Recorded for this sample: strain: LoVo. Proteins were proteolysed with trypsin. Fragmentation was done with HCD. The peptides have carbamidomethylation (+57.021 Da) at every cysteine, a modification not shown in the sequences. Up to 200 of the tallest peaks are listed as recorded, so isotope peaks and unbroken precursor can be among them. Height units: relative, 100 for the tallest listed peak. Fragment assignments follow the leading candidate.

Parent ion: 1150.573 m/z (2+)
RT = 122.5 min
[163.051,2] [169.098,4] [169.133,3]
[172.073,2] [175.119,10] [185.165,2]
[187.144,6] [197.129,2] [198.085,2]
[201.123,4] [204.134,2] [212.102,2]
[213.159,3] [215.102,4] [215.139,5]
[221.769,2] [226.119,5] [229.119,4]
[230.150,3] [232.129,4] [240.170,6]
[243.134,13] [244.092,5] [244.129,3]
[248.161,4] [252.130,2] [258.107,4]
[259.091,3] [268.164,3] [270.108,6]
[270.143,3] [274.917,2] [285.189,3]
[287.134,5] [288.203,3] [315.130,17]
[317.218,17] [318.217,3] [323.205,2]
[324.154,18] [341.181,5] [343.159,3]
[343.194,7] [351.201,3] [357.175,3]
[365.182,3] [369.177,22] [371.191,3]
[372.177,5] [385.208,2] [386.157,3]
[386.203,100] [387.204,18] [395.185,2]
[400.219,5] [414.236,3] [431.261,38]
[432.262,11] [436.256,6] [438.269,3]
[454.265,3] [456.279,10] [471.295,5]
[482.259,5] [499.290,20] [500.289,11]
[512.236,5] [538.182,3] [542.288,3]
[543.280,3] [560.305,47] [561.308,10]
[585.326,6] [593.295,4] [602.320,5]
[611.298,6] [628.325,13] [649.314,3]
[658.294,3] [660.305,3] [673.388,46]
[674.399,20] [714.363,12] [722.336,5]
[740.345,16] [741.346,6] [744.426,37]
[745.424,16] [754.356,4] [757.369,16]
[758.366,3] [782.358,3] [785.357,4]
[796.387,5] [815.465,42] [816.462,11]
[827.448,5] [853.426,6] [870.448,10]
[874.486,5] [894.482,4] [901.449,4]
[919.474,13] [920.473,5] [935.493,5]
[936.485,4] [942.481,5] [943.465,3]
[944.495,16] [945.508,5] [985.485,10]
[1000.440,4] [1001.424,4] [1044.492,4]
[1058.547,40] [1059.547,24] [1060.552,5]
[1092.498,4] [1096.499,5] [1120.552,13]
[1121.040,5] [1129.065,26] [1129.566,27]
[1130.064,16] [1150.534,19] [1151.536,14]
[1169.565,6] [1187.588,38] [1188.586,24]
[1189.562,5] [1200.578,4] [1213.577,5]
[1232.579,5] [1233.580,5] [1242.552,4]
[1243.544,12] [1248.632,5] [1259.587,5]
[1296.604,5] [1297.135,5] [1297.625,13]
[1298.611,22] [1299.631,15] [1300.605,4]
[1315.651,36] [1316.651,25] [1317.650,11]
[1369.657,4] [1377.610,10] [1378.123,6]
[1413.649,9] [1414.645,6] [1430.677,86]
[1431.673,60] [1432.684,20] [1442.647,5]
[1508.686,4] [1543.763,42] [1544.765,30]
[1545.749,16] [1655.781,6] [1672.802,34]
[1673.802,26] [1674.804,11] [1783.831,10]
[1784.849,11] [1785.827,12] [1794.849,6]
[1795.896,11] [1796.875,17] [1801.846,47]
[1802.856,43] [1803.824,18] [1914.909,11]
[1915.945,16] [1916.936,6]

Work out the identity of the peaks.
317.22 [y3+ +GIK]; 431.26 [y4+ +N]; 560.31 [y5+ +E]; 673.39 [y6+ +L]; 744.43 [y7+ +A]; 815.47 [y8+ +A]; 944.50 [y9+ +E]; 1058.55 [y10+ +N]; 1187.59 [y11+ +E]; 1315.65 [y12+ +Q]; 1430.68 [y13+ +D]; 1543.76 [y14+ +L]; 1672.80 [y15+ +E]; 1801.85 [y16+ +E]; 1914.91 [y17+ +I]; 258.11 [b2+ +[Carbamyl]-VD]; 386.20 [b3+ +K]; 499.29 [b4+ +I]; 628.33 [b5+ +E]; 757.37 [b6+ +E]; 870.45 [b7+ +L]; 985.49 [b8+ +D]; 414.24 [y4-NH3+]; 542.29 [y5-H2O+]; 543.28 [y5-NH3+]; 1169.57 [y11-H2O+]; 1297.63 [y12-H2O+]; 1298.61 [y12-NH3+]; 649.31 [y12-H2O++]; 1413.65 [y13-NH3+]; 1655.78 [y15-NH3+]; 1783.83 [y16-H2O+]; 369.18 [b3-NH3+]; 482.26 [b4-NH3+]; 611.30 [b5-NH3+]; 740.35 [b6-NH3+]; 853.43 [b7-NH3+]; 471.30 [a4+]; 172.07 [int NG]; 201.12 [int LD-CO]; 215.14 [int IE-CO]; 229.12 [int LD]; 243.13 [int IE]; 244.09 [int DQ]; 244.13 [int DK]; 259.09 [int EE]; 315.13 [int NEA]; 357.18 [int LDQ]; 372.18 [int IEE]; 385.21 [int EAAL]; 387.20 [b3+ isotope]; 432.26 [y4+ isotope]; 500.29 [b4+ isotope]; 561.31 [y5+ isotope]; 741.35 [b6-NH3+ isotope]; 745.42 [y7+ isotope]; 758.37 [b6+ isotope]; 816.46 [y8+ isotope]; 1059.55 [y10+ isotope]; 1060.55 [y10+ 2nd isotope]; 1188.59 [y11+ isotope]; 1316.65 [y12+ isotope]; 1317.65 [y12+ 2nd isotope]; 1414.65 [y13-NH3+ isotope]; 1431.67 [y13+ isotope]; 1432.68 [y13+ 2nd isotope]; 1544.77 [y14+ isotope]; 1673.80 [y15+ isotope]; 1674.80 [y15+ 2nd isotope]; 1784.85 [y16-H2O+ isotope]; 1802.86 [y16+ isotope]

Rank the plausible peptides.
* [Carbamyl]-VDKIEELDQENEAALENGIK (highly likely)
* VDK[Carbamyl]IEELDQENEAALENGIK (less likely)
The site of the modification is ambiguous.

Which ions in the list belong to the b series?
b2, b3, b4, b5, b6, b7 and b8.